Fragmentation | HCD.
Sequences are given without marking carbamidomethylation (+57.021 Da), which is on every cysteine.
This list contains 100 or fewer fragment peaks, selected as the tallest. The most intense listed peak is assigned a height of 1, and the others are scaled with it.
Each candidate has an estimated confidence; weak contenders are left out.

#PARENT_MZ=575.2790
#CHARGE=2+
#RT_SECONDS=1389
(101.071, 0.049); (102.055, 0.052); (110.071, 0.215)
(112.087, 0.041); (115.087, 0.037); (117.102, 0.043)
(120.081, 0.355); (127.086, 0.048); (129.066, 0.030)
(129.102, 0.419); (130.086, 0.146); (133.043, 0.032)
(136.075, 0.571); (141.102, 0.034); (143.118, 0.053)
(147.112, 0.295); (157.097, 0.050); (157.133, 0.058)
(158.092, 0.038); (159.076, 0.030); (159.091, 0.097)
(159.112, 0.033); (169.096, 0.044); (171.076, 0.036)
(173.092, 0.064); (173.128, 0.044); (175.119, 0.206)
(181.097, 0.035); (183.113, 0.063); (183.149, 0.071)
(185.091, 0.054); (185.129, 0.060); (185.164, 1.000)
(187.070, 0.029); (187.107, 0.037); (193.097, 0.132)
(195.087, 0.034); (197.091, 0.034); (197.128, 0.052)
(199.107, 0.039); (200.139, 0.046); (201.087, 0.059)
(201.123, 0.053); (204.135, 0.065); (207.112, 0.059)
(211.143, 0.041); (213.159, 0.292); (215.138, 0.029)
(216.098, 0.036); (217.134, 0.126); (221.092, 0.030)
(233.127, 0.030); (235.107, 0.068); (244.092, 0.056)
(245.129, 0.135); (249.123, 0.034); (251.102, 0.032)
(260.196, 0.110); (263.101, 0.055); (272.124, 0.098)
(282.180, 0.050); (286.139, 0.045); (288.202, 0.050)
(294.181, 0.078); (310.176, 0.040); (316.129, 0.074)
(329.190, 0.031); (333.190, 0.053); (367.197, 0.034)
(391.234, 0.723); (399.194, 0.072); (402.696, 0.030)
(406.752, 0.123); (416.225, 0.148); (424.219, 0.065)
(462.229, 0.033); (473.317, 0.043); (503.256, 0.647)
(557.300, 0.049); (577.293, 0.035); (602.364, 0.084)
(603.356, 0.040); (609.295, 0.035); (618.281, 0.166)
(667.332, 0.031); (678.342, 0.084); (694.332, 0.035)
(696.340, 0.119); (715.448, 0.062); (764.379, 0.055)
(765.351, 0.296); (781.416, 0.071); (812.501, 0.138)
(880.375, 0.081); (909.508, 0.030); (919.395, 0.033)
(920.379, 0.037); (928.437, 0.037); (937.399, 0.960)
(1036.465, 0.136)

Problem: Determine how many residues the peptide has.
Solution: Residue count: 11.

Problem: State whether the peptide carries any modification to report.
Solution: None to report.

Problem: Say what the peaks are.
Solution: y1+ +R at 175.119; y4+ +PSG at 416.225; y5+ +S at 503.256; y6+ +D at 618.281; y7+ +F at 765.351; y8+ +D at 880.375; y9+ +G at 937.399; y10+ +V at 1036.465; b2+ +IV at 213.159; y1-NH3+ at 158.092; y4-NH3+ at 399.194; y9-H2O+ at 919.395; y9-NH3+ at 920.379; b4-H2O+ at 367.197; a2+ at 185.164; internal VG-CO at 129.102; internal VG at 157.097; internal SP at 185.091; internal DF-CO at 235.107; internal DF at 263.101; internal VGD at 272.124; Imm-R-NH3 at 112.087; Imm-F at 120.081

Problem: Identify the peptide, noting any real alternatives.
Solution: IVGDFDSPSGR
How sure: 0.99

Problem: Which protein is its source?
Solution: UDP-glucose:glycoprotein glucosyltransferase 1 (UGGT1, Q9NYU2), residues 765 to 775.